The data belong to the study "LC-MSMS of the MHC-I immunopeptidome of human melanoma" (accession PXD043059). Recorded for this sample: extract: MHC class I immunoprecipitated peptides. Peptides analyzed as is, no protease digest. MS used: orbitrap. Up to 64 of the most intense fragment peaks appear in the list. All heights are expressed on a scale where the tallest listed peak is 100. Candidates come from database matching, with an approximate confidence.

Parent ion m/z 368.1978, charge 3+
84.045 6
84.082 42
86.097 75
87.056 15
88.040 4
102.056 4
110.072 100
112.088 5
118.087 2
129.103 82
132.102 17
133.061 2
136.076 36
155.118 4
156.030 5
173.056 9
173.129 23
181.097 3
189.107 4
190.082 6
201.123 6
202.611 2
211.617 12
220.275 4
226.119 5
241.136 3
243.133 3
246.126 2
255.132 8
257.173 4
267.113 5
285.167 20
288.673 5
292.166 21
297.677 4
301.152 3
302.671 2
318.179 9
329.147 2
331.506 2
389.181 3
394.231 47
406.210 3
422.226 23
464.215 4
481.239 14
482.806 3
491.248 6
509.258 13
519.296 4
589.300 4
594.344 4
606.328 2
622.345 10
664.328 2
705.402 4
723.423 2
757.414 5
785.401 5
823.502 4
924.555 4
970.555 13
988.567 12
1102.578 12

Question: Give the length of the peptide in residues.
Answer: The peptide is 9 residues long.

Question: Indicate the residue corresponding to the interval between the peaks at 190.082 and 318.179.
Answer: The two peaks differ by 128.097; this matches lysine (K), residue mass 128.095.

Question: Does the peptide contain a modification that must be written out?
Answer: No, none to report.

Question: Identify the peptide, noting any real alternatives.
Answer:
  RQHSIYKNG - high

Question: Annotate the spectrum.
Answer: 190.082 (y2), 318.179 (y3), 481.239 (y4), 285.167 (b2), 422.226 (b3), 211.617 (b3++), 509.258 (b4), 255.132 (b4++), 622.345 (b5), 785.401 (b6), 173.056 (y2-NH3), 301.152 (y3-NH3), 464.215 (y4-NH3), 664.328 (y6-NH3), 202.611 (b3-H2O++), 491.248 (b4-H2O), 246.126 (b4-H2O++), 302.671 (b5-H2O++), 257.173 (a2), 394.231 (a3), 594.344 (a5), 757.414 (a6), 1102.578 (precursor), 173.129 (internal SI-CO), 201.123 (internal SI), 292.166 (internal YK), 406.210 (internal YKN), 519.296 (internal IYKN), 84.045 (Imm-Q-NH3), 84.082 (Imm-K-NH3), 86.097 (Imm-L/I), 87.056 (Imm-N), 110.072 (Imm-H), 112.088 (Imm-R-NH3), 136.076 (Imm-Y)

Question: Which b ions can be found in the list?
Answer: b2, b3, b4, b5 and b6.

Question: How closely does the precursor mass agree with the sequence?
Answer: Compared with the calculated m/z (368.1966), the error amounts to +3.3 ppm.

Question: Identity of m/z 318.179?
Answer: The peak at m/z 318.179 is assigned to y3, which represents the last 3 residues (KNG), charge 1+.

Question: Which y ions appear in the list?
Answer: y2, y3 and y4.